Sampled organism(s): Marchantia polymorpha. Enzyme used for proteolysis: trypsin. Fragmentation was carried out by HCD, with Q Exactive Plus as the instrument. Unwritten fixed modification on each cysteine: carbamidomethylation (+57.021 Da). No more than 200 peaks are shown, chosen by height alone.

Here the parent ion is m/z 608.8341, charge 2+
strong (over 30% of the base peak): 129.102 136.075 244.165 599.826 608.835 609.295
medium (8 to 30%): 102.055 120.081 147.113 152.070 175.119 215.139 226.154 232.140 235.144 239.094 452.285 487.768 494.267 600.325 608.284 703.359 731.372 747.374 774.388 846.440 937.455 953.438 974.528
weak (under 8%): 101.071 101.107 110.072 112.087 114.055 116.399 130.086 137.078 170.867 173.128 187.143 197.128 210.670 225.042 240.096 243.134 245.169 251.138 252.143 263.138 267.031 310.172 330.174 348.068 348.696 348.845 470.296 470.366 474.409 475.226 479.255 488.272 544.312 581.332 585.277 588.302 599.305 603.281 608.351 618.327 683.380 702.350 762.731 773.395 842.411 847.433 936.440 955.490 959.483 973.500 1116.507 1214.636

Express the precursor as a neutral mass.
Taking the proton mass 1.00728 off the m/z and then multiplying by 2 gives 1215.654 Da.

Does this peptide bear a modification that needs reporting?
None to report.

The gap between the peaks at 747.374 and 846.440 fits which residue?
The spacing comes out at 99.066. That corresponds to valine (V), residue mass 99.068.

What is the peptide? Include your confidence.
EIKVECTIPK
Confidence: 0.99
Runners-up: none found

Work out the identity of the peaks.
101.107 is imm K | 102.055 is a1 | 129.102 is y1-H2O | 130.086 is y1-NH3 | 147.113 is y1 | 215.139 is a2 | 226.154 is y2-H2O | 243.134 is b2 | 244.165 is y2 | 245.169 is y2 isotope | 452.285 is b4-H2O | 470.296 is b4 | 479.255 is y8-NH3(2+) | 487.768 is y8(2+) | 488.272 is y8(2+) isotope | 544.312 is y9(2+) | 581.332 is b5-H2O | 599.826 is precursor-H2O(2+) | 600.325 is precursor-H2O(2+) isotope | 608.835 is precursor(2+) | 618.327 is y5 | 747.374 is y6 | 842.411 is b7-H2O | 846.440 is y7 | 955.490 is b8-H2O | 973.500 is b8 | 974.528 is y8